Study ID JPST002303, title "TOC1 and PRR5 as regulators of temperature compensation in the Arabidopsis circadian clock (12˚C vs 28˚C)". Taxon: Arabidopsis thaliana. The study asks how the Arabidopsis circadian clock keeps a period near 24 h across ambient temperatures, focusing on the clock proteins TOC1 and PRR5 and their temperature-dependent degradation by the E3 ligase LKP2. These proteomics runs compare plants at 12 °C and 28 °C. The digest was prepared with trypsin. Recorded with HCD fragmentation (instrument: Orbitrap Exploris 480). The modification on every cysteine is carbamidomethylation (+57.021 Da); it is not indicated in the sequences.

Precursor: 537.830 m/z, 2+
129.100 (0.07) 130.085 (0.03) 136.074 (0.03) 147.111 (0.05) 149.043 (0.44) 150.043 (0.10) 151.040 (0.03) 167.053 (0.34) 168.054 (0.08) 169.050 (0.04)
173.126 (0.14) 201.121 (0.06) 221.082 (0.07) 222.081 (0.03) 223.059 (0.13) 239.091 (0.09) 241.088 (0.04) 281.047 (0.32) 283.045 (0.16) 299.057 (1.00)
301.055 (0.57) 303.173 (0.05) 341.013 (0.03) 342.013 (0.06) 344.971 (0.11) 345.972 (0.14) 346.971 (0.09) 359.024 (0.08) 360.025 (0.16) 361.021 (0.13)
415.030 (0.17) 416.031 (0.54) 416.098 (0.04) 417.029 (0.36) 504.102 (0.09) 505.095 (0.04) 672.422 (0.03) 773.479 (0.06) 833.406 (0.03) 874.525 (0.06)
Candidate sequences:
#1 SLTTVQGLKK [90%]
Modified residues: none; Calculated monoisotopic mass: 1073.6445 Da; Order taken from the database: S1-L2, T4-K9
Fragment assignments: 147.111 is y1; 773.479 is y7; 874.525 is y8; 201.121 is b2; 130.085 is y1-NH3; 173.126 is a2